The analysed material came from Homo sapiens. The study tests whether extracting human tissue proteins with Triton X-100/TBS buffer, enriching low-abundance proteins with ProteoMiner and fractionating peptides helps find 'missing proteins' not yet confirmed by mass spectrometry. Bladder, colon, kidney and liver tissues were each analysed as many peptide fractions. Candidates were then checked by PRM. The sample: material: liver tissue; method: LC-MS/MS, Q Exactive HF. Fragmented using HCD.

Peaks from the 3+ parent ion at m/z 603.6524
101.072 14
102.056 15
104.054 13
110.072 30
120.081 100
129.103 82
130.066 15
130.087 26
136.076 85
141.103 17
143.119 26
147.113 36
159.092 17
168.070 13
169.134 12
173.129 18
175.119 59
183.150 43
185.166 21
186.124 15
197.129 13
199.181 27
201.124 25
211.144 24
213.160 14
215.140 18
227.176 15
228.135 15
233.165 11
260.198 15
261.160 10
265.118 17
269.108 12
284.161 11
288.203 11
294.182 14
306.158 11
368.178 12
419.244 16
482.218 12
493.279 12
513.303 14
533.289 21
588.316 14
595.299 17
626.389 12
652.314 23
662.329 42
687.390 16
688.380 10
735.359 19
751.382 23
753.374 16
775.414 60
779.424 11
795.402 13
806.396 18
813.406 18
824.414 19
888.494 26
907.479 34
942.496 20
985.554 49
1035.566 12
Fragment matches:
* 175.119 = y1+ +R
* 306.158 = y2+ +M
* 533.289 = y4+ +QV
* 662.329 = y5+ +E
* 775.414 = y6+ +L
* 888.494 = y7+ +L
* 985.554 = y8+ +P
* 493.279 = y8++
* 269.108 = b2+ +MH
* 368.178 = b3+ +V
* 482.218 = b4+ +N
* 595.299 = b5+ +L
* 753.374 = b7+ +AS
* 824.414 = b8+ +A
* 735.359 = b7-H2O+
* 806.396 = b8-H2O+
* 101.072 = Imm-Q
* 102.056 = Imm-E
* 104.054 = Imm-M
* 110.072 = Imm-H
First choice: MHVNLASAPLLEQVMR
Posterior probability: 90%
Formula: C78H133N23O22S2
Calculated mass: 1807.9437 Da
Error: -4.6 ppm
Share of listed intensity explained: 32%
Protein: Sterol 26-hydroxylase, mitochondrial (CYP27A1, Q02318)
Protein positions: 104-119
Measured neutral mass: 1807.935 Da